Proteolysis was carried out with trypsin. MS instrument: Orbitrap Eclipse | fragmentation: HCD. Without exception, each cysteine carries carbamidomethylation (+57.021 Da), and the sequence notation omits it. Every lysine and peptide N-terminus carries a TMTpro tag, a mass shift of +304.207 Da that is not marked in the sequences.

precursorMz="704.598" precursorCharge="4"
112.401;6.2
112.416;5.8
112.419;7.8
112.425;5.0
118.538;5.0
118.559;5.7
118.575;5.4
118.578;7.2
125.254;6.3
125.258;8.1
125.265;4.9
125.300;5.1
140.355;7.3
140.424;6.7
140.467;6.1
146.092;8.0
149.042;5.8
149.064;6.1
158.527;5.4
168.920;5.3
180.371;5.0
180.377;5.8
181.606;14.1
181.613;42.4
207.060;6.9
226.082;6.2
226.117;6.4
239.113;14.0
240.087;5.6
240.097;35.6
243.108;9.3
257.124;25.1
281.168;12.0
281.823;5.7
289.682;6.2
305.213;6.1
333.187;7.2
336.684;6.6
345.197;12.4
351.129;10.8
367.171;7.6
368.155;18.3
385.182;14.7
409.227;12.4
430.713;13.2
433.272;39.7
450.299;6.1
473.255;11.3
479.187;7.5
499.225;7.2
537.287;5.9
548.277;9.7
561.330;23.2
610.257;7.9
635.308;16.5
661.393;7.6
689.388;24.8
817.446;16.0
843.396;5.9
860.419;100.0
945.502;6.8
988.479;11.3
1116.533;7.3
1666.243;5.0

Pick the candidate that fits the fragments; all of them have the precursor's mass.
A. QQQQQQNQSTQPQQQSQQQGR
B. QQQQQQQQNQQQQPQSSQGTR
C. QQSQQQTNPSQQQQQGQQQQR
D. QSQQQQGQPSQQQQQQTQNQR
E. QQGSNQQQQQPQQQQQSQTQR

Select B (QQQQQQQQNQQQQPQSSQGTR).

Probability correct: 0.99
Ion assignments: 305.213 -> intact tag; 333.187 -> y3; 385.182 -> internal-QQQ; 430.713 -> y8^2+; 433.272 -> b1; 499.225 -> internal-QQQN; 548.277 -> y5; 561.330 -> b2; 635.308 -> y6; 661.393 -> a3; 689.388 -> b3; 817.446 -> b4; 843.396 -> y8-NH3; 860.419 -> y8; 945.502 -> b5; 988.479 -> y9; 1116.533 -> y10